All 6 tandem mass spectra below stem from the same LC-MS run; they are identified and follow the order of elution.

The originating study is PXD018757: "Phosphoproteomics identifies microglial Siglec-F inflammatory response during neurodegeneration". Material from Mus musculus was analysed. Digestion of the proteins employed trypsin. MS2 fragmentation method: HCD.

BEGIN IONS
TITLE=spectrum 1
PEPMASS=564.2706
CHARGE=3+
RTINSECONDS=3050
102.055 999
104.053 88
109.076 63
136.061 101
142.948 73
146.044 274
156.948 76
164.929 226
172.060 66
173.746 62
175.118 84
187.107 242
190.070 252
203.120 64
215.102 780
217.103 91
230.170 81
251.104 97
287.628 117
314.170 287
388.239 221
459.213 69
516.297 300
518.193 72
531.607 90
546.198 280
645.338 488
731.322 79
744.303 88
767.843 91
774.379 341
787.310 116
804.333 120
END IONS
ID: (tmt)-SAQEEITEY(ph)RR
Posterior probability: 99%
Could also be: n/a
Marked peaks:
102.055,immonium E
175.118,y1
230.170,whole tag
287.628,y3^2
388.239,b2
459.213,y6^2
516.297,b3
531.607,parent-H3PO4^3
645.338,b4
774.379,b5
787.310,y5-NH3
804.333,y5

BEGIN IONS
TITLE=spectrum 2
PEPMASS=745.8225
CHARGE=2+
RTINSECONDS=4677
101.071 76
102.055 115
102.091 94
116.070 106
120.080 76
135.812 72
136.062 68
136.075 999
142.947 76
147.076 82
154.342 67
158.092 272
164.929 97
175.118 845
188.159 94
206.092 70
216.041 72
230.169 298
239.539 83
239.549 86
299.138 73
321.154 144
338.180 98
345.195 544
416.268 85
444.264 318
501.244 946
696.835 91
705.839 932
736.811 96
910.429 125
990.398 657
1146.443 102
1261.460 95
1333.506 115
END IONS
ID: (tmt)-DVY(ph)STDYYR
Posterior probability: 95%
Could also be: n/a
Marked peaks:
136.075,immonium Y
158.092,y1-NH3
175.118,y1
216.041,immonium Y(ph)
230.169,whole tag
321.154,y2-NH3
338.180,y2
345.195,b1
416.268,a2
444.264,b2
501.244,y3
696.835,parent-H3PO4^2
736.811,parent-H2O^2
990.398,b6
1146.443,y8

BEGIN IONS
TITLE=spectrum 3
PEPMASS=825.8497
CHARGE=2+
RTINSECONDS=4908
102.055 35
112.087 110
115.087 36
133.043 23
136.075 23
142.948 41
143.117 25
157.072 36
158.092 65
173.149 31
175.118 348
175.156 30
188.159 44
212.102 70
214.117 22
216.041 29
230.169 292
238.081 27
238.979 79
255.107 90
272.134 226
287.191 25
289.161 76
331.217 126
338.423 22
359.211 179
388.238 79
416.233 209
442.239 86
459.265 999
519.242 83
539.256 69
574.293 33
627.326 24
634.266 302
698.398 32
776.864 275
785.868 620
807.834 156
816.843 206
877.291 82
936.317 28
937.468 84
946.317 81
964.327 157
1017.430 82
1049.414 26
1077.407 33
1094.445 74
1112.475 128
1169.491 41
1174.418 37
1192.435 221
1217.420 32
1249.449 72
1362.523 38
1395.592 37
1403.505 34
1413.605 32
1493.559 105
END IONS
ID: (tmt)-EC(cam)DY(ph)SIDGINR
Posterior probability: 99%
Could also be: n/a
Marked peaks:
102.055,immonium E
112.087,immonium R-NH3
133.043,immonium C(cam)
136.075,immonium Y
158.092,y1-NH3
175.118,y1
216.041,immonium Y(ph)
230.169,whole tag
272.134,y2-NH3
289.161,y2
331.217,a1
359.211,b1
442.239,y4-NH3
459.265,y4
519.242,b2
574.293,y5
634.266,b3
776.864,parent-H3PO4^2
816.843,parent-H2O^2
877.291,b4
946.317,b5-H2O
964.327,b5
1017.430,y8
1049.414,a6
1077.407,b6
1174.418,b7-H2O
1192.435,b7
1249.449,b8
1362.523,b9

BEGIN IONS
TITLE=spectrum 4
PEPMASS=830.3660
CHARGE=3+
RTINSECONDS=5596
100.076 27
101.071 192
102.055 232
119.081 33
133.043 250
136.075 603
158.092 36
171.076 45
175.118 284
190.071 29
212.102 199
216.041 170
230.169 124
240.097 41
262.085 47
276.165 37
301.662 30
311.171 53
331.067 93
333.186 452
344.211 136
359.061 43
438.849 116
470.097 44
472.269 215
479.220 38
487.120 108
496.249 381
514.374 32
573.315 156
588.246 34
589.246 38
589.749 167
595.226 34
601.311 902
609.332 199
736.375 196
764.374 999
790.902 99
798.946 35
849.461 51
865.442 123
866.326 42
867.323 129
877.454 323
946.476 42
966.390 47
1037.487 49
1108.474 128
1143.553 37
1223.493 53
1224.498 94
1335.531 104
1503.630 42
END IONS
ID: (tmt)-NQEYIC(cam)TQDY(ph)QQLYGTR
Posterior probability: 99%
Could also be: n/a
Marked peaks:
101.071,immonium Q
102.055,immonium E
133.043,immonium C(cam)
136.075,immonium Y
158.092,y1-NH3
175.118,y1
216.041,immonium Y(ph)
230.169,whole tag
262.085,int(C(cam)T)
276.165,y2
331.067,int(DY(ph)-CO)
333.186,y3
344.211,b1
359.061,int(DY(ph))
472.269,b2
479.220,y4-NH3
487.120,int(QDY(ph))
496.249,y4
573.315,a3
601.311,b3
609.332,y5
736.375,a4
764.374,b4
849.461,a5
865.442,y7
877.454,b5
1037.487,b6
1108.474,y8
1223.493,y9

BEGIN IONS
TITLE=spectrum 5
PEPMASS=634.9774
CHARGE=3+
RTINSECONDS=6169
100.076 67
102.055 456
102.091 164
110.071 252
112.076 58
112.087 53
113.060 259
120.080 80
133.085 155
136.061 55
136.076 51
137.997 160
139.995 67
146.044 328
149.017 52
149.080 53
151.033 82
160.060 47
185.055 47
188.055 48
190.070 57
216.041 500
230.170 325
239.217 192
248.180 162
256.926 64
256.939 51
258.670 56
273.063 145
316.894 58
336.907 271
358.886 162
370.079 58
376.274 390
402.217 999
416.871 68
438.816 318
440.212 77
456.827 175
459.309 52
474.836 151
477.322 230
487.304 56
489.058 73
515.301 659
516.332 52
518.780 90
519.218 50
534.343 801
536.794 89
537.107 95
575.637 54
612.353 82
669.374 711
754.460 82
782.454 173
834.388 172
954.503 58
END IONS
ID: (tmt)-GDIPGLGDDGY(ph)GTK(tmt)
Posterior probability: 99%
Could also be: n/a
Marked peaks:
136.076,immonium Y
216.041,immonium Y(ph)
230.170,whole tag
258.670,y3-H2O^2
376.274,y1
402.217,b2
440.212,int(PGLGD)
459.309,y2-H2O
477.322,y2
487.304,a3
515.301,b3
516.332,y3-H2O
534.343,y3
612.353,b4
669.374,b5
754.460,a6
782.454,b6
834.388,y5
954.503,b8

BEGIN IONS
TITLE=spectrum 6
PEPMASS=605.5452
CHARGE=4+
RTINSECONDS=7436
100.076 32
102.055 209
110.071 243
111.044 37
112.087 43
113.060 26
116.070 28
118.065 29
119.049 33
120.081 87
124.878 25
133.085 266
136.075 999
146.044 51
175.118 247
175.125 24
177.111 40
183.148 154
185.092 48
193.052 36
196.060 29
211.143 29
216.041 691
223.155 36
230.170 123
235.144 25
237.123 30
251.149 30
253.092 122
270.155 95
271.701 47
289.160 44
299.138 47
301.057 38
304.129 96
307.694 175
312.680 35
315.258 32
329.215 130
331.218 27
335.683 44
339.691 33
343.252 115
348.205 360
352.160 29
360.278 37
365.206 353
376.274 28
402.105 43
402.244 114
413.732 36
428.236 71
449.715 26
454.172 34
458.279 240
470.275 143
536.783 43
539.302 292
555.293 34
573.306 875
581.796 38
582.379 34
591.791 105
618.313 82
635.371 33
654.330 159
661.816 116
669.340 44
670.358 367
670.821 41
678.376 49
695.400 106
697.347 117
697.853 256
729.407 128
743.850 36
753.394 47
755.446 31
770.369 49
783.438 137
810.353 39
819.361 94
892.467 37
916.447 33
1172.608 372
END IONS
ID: (tmt)-IDDPIY(ph)GTYYVDHINRR
Posterior probability: 95%
Could also be: n/a
Marked peaks:
110.071,immonium H
112.087,immonium R-NH3
136.075,immonium Y
175.118,y1
183.148,int(PI-CO)
211.143,int(PI)
216.041,immonium Y(ph)
223.155,int(HI-CO)
230.170,whole tag
251.149,int(HI)
253.092,int(DH)
301.057,int(Y(ph)G)
315.258,a1
331.218,y2
339.691,y5-NH3^2
343.252,b1
348.205,y5^2
352.160,int(VDH)
402.105,int(Y(ph)GT)
428.236,y3-NH3
454.172,int(PIY(ph))
458.279,b2
536.783,y8^2
555.293,b3-H2O
573.306,b3
618.313,y9^2
670.358,b4
678.376,y5-NH3
695.400,y5
697.347,y11^2
755.446,a5
783.438,b5
810.353,y12-NH3^2
892.467,y7-NH3